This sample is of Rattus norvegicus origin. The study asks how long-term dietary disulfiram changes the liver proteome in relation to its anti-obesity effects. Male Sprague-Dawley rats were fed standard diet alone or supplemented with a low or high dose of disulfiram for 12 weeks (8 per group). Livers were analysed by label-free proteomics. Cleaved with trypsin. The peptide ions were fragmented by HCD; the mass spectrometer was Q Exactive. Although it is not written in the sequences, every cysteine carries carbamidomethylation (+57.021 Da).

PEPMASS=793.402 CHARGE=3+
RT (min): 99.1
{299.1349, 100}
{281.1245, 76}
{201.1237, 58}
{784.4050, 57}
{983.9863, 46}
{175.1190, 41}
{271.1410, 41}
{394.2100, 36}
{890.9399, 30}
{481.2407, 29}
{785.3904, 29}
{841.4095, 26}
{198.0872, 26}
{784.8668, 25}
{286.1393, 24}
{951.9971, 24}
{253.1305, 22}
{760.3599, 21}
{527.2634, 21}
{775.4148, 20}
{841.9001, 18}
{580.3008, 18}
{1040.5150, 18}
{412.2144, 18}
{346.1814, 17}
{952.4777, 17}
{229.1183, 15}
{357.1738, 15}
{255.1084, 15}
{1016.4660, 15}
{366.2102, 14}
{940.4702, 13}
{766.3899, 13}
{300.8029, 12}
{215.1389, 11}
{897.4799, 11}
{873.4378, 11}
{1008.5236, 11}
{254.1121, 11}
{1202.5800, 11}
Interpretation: (+26.02)-NGTISVVLGGDHSM(+15.99)AIGSISGHAR
Confidence: 0.90
PTMs: an acetaldehyde adduct on the N-terminus and oxidation on M14; Calculated mass: 2377.1808 Da; Cleavages seen: 12 of 23; Neutral mass: 2377.184 Da; Order not fixed by the main ion series: N1-G2, G9-H12, S13-A15, G17-I19, S20-A23
Matched peaks:
- 175.1190: y(1)
- 198.0872: b(2)
- 201.1237: internal-IS
- 215.1389: internal-TI
- 271.1410: a(3)
- 281.1245: b(3)-H2O
- 299.1349: b(3)
- 394.2100: b(4)-H2O
- 412.2144: b(4)
- 481.2407: b(5)-H2O
- 527.2634: y(5)
- 580.3008: b(6)-H2O
- 766.3899: y(8)-H2O
- 784.4050: y(8)
- 784.8668: y(16)(2+)
- 841.4095: y(17)(2+)
- 890.9399: y(18)(2+)
- 897.4799: y(9)
- 940.4702: y(19)(2+)
- 983.9863: y(20)(2+)
- 1040.5150: y(21)(2+)
- 1202.5800: y(12)